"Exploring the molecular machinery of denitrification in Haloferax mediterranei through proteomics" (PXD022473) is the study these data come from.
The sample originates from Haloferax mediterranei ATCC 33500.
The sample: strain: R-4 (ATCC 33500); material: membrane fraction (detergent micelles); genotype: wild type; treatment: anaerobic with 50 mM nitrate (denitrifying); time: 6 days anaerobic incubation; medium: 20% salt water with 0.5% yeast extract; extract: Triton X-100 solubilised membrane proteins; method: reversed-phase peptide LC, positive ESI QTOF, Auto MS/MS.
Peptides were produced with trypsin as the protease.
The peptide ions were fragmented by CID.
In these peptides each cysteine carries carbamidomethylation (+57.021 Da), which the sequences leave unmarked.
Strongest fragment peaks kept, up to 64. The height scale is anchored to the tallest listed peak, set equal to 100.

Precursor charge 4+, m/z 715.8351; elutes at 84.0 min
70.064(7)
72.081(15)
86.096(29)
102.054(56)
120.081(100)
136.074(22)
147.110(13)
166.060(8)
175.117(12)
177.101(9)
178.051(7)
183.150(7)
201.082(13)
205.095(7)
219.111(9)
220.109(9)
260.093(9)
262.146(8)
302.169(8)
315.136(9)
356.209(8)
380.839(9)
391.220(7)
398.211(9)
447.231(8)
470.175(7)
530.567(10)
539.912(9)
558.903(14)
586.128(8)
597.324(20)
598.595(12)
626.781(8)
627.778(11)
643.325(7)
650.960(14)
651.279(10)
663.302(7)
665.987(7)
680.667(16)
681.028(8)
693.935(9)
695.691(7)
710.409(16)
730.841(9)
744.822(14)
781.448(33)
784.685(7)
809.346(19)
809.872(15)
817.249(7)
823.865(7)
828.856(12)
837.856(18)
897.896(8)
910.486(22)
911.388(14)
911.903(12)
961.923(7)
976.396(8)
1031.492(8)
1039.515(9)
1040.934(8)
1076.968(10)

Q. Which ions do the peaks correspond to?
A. 147.110: y1 | 597.324: y5 | 710.409: y6 | 781.448: y7 | 391.220: y7(2+) | 910.486: y8 | 1039.515: y9 | 219.111: b4(2+) | 627.778: b11(2+) | 663.302: b12(2+) | 744.822: b13(2+) | 809.346: b14(2+) | 539.912: b14(3+) | 837.856: b15(2+) | 558.903: b15(3+) | 911.388: b16(2+) | 447.231: y8-NH3(2+) | 828.856: b15-H2O(2+) | 177.101: internal-GF-CO | 205.095: internal-GF | 302.169: internal-LST | 72.081: imm(V) | 86.096: imm(L/I) | 102.054: imm(E) | 120.081: imm(F) | 136.074: imm(Y)

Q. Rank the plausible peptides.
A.
1. VHEALEHADHDAYEGFEEALSTYVK (99%)

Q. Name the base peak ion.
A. The ion imm(F) accounts for m/z 120.081: the immonium ion of phenylalanine.

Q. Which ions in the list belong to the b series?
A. b4, b11, b12, b13, b14, b15 and b16.